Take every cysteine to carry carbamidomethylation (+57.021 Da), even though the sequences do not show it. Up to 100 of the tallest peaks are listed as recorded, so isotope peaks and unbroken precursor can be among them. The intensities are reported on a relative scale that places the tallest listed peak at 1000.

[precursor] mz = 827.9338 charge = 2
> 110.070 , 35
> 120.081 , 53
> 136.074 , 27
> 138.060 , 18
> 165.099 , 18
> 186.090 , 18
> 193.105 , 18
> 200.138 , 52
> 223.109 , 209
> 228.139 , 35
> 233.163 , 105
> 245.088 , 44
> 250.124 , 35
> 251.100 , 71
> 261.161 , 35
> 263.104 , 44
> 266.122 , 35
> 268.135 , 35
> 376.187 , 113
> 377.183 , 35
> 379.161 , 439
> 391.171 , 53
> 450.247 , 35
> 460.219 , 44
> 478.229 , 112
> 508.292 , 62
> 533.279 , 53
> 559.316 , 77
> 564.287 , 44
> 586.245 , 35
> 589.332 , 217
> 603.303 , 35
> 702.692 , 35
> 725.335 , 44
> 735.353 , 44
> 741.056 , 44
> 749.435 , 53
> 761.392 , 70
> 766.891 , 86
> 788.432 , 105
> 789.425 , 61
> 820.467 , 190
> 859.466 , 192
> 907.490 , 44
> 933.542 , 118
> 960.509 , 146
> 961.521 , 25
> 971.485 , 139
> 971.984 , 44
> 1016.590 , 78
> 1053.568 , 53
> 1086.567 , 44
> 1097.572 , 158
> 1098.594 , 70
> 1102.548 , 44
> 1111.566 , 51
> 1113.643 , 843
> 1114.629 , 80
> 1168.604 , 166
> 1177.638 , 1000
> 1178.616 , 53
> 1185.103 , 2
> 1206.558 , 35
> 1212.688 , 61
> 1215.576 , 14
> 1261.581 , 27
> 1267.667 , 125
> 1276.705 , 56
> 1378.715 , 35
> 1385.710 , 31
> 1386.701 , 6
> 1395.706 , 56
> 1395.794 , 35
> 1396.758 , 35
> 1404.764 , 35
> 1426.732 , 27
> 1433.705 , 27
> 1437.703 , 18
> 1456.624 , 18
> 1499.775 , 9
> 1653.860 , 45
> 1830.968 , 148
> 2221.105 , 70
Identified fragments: immonium F = 120.081, immonium Y = 136.074, a2 = 223.109, b2 = 251.100, b3 = 379.161, b4-H2O = 460.219, b4 = 478.229, y4 = 508.292, y6 = 749.435, y7 = 820.467, y8 = 933.542, y9-CH4SO = 1016.590, y10-CH4SO = 1113.643, y10 = 1177.638, y11 = 1276.705, y12 = 1404.764
Assignment: SYQVPM(ox)LAQLSVFR, 99%
Mods: oxidation on M6
Chemical formula: C75H119N19O21S
Calculated mass: 1653.8549 Da
Mass error: -1.1 ppm
Cleavages seen: 7 of 13
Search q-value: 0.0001
Measured neutral mass: 1653.853 Da
Order not shown by the fragments: S1-Y2, P5-M6, Q9-L10, S11-R14

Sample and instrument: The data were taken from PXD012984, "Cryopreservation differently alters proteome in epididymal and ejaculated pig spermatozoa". Taxon: Sus scrofa domesticus. Sample details: material: spermatozoa. Digestion protease: trypsin. The measurements were made on TripleTOF 5600.